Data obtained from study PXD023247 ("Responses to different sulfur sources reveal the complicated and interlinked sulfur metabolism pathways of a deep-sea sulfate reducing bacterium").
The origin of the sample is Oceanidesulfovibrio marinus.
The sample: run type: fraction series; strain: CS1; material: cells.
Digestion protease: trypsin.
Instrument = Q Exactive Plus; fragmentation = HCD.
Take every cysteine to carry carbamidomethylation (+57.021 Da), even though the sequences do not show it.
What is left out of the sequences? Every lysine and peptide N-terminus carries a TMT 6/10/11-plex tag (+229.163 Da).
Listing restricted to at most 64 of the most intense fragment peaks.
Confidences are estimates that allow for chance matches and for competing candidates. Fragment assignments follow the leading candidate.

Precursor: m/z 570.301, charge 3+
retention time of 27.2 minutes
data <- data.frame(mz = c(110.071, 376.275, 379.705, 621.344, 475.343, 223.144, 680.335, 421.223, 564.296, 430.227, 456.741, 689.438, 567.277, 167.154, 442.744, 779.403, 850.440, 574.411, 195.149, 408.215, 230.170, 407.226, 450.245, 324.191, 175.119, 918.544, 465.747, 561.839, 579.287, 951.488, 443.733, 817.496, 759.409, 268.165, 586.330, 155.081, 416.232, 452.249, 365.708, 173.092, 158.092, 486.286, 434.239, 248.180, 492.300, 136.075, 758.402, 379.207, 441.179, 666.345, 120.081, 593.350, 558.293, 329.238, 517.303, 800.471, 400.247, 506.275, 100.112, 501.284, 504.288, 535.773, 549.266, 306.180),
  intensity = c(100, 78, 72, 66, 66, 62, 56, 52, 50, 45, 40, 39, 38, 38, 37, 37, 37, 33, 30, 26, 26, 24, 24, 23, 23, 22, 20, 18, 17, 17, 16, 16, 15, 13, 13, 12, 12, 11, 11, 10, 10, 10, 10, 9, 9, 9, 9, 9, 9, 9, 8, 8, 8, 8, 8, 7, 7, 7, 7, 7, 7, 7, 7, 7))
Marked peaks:
y1 +R 175.119
y3 +FG 379.207
y4 +A 450.245
y5 +E 579.287
y6 +T 680.335
y7 +V 779.403
y8 +A 850.440
y9 +T 951.488
b1 +V 329.238
b2 +Y 492.300
b3 +E 621.344
b4 +H 758.402
b4²⁺ 379.705
b5²⁺ +T 430.227
b6²⁺ +A 465.747
y1-NH3 158.092
y10-H2O²⁺ 535.773
b5-H2O²⁺ 421.223
b6-H2O²⁺ 456.741
b7-H2O²⁺ 506.275
a3 593.350
prec-H2O³⁺ 564.296
int. TA-H2O 155.081
int. TA 173.092
immonium H 110.071
immonium F 120.081
immonium Y 136.075
tag ion 230.170
Best hit: VYEHTAVTEAFGR
ID confidence: high
Mods: only the fixed ones; Molecular formula: C74[13C]4H118N19[15N]O23; Bond coverage: 11 of 12; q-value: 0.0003; Organism: Oceanidesulfovibrio marinus; Observed mass: 1707.881 Da; Order not shown by the fragments: F11-G12